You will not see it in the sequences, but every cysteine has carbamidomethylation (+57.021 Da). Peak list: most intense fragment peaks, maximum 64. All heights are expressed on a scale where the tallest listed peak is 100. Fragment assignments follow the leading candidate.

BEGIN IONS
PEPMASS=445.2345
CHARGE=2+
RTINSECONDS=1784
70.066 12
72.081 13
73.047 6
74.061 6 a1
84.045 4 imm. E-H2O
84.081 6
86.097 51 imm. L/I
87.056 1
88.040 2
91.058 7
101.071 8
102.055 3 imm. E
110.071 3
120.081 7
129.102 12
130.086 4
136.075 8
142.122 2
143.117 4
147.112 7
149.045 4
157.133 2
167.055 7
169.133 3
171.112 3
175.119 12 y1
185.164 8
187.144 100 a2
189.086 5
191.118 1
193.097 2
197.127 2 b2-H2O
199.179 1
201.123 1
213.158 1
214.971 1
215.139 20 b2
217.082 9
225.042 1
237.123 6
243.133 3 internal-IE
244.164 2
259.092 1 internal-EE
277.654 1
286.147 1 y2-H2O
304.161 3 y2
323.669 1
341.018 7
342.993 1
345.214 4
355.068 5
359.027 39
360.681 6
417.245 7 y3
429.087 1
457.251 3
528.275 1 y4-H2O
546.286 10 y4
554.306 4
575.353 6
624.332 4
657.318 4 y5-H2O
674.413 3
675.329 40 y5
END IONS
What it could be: {"TIEELER": "high"}
Modified residues: none
Theoretical neutral mass: 888.4553 Da
Bonds covered: 5 of 6

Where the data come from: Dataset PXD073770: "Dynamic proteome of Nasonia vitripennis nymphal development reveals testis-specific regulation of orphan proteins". In terms of species, the sample is from Nasonia vitripennis. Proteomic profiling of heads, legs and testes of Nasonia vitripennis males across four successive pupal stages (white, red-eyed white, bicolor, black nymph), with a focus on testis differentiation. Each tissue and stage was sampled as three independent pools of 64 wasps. Tissues crushed in liquid nitrogen, lysed in PBS with 0.1% SDS and protease inhibitors; 15 µg short-run SDS-PAGE, single band in-gel reduced, alkylated, trypsin-digested; label-free nanoLC-MS/MS on Q Exactive HF. enzyme=trypsin. The mass spectrometer used for acquisition was Q Exactive HF.